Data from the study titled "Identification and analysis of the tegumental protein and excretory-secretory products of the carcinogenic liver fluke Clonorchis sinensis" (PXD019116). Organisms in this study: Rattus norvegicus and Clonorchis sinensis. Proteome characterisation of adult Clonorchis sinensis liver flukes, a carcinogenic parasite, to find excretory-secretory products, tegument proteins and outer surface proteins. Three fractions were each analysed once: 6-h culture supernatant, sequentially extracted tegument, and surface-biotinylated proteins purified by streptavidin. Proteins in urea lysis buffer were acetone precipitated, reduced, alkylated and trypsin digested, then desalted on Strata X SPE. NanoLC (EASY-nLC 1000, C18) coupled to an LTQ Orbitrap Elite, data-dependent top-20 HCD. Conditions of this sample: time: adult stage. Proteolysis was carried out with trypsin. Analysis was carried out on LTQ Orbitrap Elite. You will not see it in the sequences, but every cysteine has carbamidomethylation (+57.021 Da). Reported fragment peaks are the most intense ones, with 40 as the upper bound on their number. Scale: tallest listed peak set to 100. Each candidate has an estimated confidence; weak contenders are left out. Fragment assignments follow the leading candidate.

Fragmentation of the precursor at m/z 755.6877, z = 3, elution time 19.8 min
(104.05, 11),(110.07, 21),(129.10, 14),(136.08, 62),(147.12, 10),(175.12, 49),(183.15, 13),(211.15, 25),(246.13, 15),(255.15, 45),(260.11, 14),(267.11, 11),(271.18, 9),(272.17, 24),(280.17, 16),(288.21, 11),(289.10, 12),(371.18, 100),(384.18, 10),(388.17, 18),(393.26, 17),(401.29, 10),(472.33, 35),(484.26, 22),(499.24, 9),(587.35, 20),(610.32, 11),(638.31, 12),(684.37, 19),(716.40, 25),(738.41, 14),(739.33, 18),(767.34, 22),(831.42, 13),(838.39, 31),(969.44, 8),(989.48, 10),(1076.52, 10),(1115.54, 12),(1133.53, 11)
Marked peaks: {"imm M": 104.05, "imm H": 110.07, "imm Y": 136.08, "y1": 175.12, "b2": 260.11, "y2-NH3": 271.18, "y2": 288.21, "CQ internal": 289.10, "b6++": 384.18, "b3": 388.17, "y3": 401.29, "y4": 472.33, "y5": 587.35, "b5": 638.31, "y6": 716.40, "b6": 767.34, "y7": 831.42, "b7": 838.39, "b8": 969.44, "y9": 989.48, "y10": 1076.52, "y11-H2O": 1115.54, "y11": 1133.53}
Putative IDs:
  VCQLHEAMYGSGTDEDALIR - very strong, 99%
Mods: only the fixed ones
Formula: C94H149N27O34S2
Calculated monoisotopic mass: 2264.0202 Da
Precursor error: +9.3 ppm
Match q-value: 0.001
Precursor neutral mass: 2264.041 Da
Order taken from the database: V1-C2, L4-H5, G12-T13